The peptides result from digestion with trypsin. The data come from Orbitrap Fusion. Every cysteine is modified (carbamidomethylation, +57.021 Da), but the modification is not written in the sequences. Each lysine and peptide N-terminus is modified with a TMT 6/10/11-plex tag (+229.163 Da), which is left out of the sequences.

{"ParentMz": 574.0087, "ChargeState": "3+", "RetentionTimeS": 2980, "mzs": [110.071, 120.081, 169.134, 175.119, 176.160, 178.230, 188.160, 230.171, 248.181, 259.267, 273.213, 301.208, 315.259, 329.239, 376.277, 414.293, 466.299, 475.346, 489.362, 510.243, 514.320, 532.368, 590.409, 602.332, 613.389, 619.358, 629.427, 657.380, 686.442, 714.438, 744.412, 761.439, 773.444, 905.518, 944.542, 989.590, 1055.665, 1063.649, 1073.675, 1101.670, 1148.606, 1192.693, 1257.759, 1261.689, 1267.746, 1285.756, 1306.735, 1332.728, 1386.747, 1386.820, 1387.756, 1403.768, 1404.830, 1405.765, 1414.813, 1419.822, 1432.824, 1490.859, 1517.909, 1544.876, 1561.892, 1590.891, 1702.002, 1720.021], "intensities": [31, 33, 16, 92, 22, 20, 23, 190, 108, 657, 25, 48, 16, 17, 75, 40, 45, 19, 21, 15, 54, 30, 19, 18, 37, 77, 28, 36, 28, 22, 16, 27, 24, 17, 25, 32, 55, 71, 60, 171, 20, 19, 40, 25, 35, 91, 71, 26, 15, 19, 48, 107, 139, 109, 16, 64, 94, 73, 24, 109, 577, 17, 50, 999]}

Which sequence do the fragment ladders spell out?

Precursor (3+) at m/z 574.0087: neutral mass 1719.004 Da.

The y ladder begins at 19.018 (water plus a proton) and is read from the C-terminus:
y1 175.119: +156.101 = R
y 619.358: +444.239 = a gap, left open
y 1063.649: +444.291 = a gap that could be K(+229.16) + S
y 1192.693: +129.044 = E
y 1306.735: +114.042 = N
y 1419.822: +113.087 = L/I
Going from the last y ion to the whole peptide (MH+): 300.19 = A with the terminal +229.16

Take a proton (1.007) as the start and read the b series from the N-terminus:
b1 301.208: +300.201 = A with the terminal +229.16
b2 414.293: +113.085 = L/I
b4 657.380: +243.087 = a gap that could be D + Q, or E + N, or G + W
b5 744.412: +87.032 = S
b6 1101.670: +357.258 = K(+229.16)
b8 1285.756: +184.086 = a gap that could be P + S
b9 1432.824: +147.068 = F
Remaining mass between the last b ion and MH+ - H2O: 269.18 = a gap that could be L/I + R

Across the two ladders, b 1432.824 to the complement of y 175.119: 113.08 = L/I

Result: ALNESK<gap 184.086>FLR, incomplete where a mass is shown. Leu and Ile weigh the same, so both are written L.

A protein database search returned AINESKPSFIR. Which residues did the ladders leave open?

The gap of 184.086 is PS, calculated 184.085.
Its calculated mass is 1719.008 Da, and the precursor gives 1719.004.

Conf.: 0.99
Matched peaks:
  120.08 imm F
  175.12 y1
  230.17 intact tag
  273.21 a1
  301.21 b1
  414.29 b2
  602.33 y5-NH3
  619.36 y5
  657.38 b4
  744.41 b5
  1063.65 y7
  1073.68 a6
  1101.67 b6
  1192.69 y8
  1257.76 a8
  1267.75 b8-H2O
  1285.76 b8
  1306.74 y9
  1404.83 a9
  1414.81 b9-H2O
  1419.82 y10
  1432.82 b9
  1720.02 parent